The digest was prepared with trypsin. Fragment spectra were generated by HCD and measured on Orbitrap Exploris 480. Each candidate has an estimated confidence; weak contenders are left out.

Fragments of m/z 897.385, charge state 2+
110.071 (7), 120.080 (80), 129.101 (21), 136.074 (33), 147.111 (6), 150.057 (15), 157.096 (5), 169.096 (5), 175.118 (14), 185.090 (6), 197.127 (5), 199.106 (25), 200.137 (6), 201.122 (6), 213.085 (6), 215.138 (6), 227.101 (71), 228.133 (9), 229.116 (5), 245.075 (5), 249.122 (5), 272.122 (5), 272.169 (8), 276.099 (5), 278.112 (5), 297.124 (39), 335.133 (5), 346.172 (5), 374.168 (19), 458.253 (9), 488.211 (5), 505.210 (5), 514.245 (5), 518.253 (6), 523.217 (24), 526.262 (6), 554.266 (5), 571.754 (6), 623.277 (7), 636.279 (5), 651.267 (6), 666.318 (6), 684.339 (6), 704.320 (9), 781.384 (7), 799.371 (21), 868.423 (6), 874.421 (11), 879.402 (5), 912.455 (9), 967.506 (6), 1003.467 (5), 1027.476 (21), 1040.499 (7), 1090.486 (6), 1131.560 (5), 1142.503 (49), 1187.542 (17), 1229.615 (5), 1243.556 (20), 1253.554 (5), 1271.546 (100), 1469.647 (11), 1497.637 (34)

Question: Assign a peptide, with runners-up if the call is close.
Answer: MGIRPEDIDDEPEFM (firm, 99%)

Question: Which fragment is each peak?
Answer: 1271.546 -> b11, 120.080 -> imm(F), 227.101 -> int(PE), 1142.503 -> b10, 297.124 -> y2, 1497.637 -> b13, 199.106 -> int(PE-CO), 523.217 -> y4, 799.371 -> b7, 1027.476 -> b9, 1243.556 -> a11, 374.168 -> int(PEF), 150.057 -> y1, 1469.647 -> a13, 912.455 -> b8, 458.253 -> b4, 571.754 -> b10²⁺, 201.122 -> int(DI-CO), 684.339 -> b6, 514.245 -> b9²⁺, 229.116 -> int(DI), 505.210 -> y4-H2O, 636.279 -> b11²⁺, 245.075 -> int(ED)

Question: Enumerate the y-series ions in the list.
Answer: y1, y2 and y4.